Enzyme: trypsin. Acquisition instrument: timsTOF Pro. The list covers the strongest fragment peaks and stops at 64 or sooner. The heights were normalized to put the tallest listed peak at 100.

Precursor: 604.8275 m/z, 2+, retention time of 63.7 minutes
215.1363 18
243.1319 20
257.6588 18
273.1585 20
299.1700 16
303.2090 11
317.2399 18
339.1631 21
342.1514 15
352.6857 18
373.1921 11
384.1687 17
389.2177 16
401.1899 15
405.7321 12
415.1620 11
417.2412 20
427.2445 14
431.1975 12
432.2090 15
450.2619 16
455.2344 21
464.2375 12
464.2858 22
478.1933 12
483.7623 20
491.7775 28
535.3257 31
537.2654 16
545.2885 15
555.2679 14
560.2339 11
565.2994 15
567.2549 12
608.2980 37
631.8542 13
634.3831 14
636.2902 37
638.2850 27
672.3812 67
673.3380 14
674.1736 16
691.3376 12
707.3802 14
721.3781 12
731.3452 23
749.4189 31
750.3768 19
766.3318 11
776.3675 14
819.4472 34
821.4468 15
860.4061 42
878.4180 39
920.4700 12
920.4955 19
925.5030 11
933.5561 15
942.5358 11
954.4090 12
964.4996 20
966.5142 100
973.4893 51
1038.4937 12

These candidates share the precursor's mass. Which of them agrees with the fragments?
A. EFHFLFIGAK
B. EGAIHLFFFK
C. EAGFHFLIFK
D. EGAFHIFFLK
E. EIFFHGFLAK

E (EIFFHGFLAK).

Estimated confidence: 99%
Ion assignments: a2 = 215.1363, b2 = 243.1319, internal FHG = 342.1514, internal GFLA = 389.2177, internal HGFL = 455.2344, y8++ = 483.7623, y5 = 535.3257, b4 = 537.2654, internal IFFH = 545.2885, y6 = 672.3812, b6 = 731.3452, y7 = 819.4472, b7-H2O = 860.4061, b7 = 878.4180, y8 = 966.5142, b8-H2O = 973.4893